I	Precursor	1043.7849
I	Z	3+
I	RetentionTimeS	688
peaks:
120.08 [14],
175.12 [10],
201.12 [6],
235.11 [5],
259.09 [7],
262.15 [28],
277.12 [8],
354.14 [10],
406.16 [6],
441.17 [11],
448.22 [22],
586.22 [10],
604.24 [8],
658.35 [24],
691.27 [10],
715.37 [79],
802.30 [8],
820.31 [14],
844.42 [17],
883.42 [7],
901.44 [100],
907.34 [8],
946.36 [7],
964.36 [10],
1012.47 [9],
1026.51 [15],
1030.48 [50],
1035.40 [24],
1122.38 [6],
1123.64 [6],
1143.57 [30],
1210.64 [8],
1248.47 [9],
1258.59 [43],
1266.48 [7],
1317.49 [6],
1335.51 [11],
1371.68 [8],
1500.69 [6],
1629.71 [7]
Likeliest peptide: SEHSYSESGASGSSFEELDLEGEGPLGESR, probability 99%
Modifications: none
Calculated monoisotopic mass: 3128.3330 Da
Error: -0.1 ppm
Intensity explained: 91%
Backbone bonds with an ion: 20 of 29
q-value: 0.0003
Order not shown by the fragments: S1-H3, S11-S13, S14-E17, P25-L26, G27-E28
Labelled peaks: {"immonium F": 120.08, "y1": 175.12, "int. SF": 235.11, "int. EE": 259.09, "y2": 262.15, "int. FE": 277.12, "b3": 354.14, "int. FEE": 406.16, "b4": 441.17, "y4": 448.22, "b5-H2O": 586.22, "b5": 604.24, "y6": 658.35, "b6": 691.27, "y7": 715.37, "b7-H2O": 802.30, "b7": 820.31, "y8": 844.42, "y9-H2O": 883.42, "y9": 901.44, "b8": 907.34, "b9-H2O": 946.36, "b9": 964.36, "y10-H2O": 1012.47, "y10": 1030.48, "b10": 1035.40, "y11": 1143.57, "b13-H2O": 1248.47, "y12": 1258.59, "b13": 1266.48, "b14-H2O": 1335.51, "y13": 1371.68}

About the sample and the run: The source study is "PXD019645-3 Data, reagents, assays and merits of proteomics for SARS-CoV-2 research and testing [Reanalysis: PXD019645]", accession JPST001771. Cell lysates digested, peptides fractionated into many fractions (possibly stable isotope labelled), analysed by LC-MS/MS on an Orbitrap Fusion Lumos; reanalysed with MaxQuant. Sample details: material: cells. The digest was prepared with trypsin. The measurements were made on Orbitrap Fusion Lumos.